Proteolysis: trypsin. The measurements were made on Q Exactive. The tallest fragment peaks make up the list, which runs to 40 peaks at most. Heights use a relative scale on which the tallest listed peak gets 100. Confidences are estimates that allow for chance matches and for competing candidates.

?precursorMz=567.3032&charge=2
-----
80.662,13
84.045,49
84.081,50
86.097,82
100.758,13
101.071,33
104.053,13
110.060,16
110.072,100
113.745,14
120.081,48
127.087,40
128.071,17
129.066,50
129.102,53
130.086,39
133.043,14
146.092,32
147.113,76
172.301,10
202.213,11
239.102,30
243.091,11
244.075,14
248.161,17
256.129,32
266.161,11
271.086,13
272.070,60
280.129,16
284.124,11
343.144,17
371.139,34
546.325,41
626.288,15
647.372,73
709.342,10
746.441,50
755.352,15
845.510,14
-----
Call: QC[+57.0215]VVTGGALTK
Reliability: confident, 99%
Precursor mass error: +0.7 ppm | Share of listed intensity explained: 61% | Cleavages seen: 6 of 10 | Order not fixed by the main ion series: Q1-C2, G6-L9
Labelled peaks: 147.113 -> y1, 248.161 -> y2, 546.325 -> y6, 647.372 -> y7, 746.441 -> y8, 845.510 -> y9, 129.102 -> y1-H2O, 130.086 -> y1-NH3, 271.086 -> b2-H2O, 272.070 -> b2-NH3, 371.139 -> b3-NH3, 755.352 -> b8-H2O, 101.071 -> a1, 129.066 -> int(GA), 84.045 -> immonium Q-NH3, 84.081 -> immonium K-NH3, 86.097 -> immonium L/I, 133.043 -> immonium C(cam)